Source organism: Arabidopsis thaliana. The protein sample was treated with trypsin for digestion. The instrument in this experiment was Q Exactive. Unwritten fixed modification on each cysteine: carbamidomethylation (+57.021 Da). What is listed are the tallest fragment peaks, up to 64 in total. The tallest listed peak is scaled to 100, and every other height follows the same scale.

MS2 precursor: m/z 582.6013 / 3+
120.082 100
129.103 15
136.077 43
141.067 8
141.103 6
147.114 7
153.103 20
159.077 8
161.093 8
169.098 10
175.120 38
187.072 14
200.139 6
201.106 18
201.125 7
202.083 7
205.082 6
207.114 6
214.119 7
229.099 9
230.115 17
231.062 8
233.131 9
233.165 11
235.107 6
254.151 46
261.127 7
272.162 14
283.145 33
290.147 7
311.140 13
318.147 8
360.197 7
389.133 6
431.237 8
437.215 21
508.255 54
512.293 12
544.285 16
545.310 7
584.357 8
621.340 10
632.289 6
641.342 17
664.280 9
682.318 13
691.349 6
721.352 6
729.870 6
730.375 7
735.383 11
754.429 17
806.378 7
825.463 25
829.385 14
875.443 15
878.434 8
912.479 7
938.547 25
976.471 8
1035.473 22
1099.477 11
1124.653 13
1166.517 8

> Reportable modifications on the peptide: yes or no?
Yes, the peptide is modified: oxidation on M9.

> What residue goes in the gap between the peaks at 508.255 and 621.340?
Between the peaks lies a gap of 113.085, matching leucine or isoleucine (L/I), for which the residue mass is 113.084.

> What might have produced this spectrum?
GTLFPMCGM(ox)NLAFDR
ID confidence: 90%
Competing matches: GTLFPM(ox)CGMNLAFDR [10%]
The site of the modification is ambiguous.

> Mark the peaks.
120.082 = Imm-F, 141.067 = b2-H2O, 159.077 = b2, 175.120 = y1, 254.151 = b3-H2O, 272.162 = b3, 290.147 = y2, 389.133 = internal PMC, 437.215 = y3, 508.255 = y4, 621.340 = y5, 632.289 = y11-CH4SO++, 664.280 = y11++, 735.383 = y6, 875.443 = y8-CH4SO, 1035.473 = y9-CH4SO, 1099.477 = y9, 1166.517 = y10-CH4SO